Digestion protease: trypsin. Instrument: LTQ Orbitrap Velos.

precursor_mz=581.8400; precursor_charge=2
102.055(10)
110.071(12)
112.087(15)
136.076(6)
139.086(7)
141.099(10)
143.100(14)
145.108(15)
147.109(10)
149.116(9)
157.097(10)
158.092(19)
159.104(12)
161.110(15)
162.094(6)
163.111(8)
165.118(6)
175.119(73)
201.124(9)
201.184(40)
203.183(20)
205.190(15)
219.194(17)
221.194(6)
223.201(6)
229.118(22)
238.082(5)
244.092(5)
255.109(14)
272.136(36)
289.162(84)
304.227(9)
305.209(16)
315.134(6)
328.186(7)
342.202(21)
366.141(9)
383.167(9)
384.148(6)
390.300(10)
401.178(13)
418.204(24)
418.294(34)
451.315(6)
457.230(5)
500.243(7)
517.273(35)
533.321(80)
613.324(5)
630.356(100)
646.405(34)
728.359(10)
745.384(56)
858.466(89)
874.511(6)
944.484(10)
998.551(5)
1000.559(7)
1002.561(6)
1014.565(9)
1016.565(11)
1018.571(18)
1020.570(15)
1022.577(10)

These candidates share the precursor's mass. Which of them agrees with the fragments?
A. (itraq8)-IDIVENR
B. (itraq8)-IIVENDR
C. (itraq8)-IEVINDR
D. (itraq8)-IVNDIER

A fits best. Count the b and y ions that match: 10 for A, 3 for B, 5 for C and 3 for D.

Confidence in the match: very strong
Annotated peaks:
102.055: imm. E
112.087: imm. R-NH3
158.092: y1-NH3
175.119: y1
201.124: internal DI-CO
229.118: internal DI
244.092: internal EN
272.136: y2-NH3
289.162: y2
328.186: internal DIV
342.202: internal IVE
390.300: a1
401.178: y3-NH3
418.204: y3
418.294: b1
457.230: internal DIVE
500.243: y4-NH3
517.273: y4
533.321: b2
613.324: y5-NH3
630.356: y5
646.405: b3
728.359: y6-NH3
745.384: y6
874.511: b5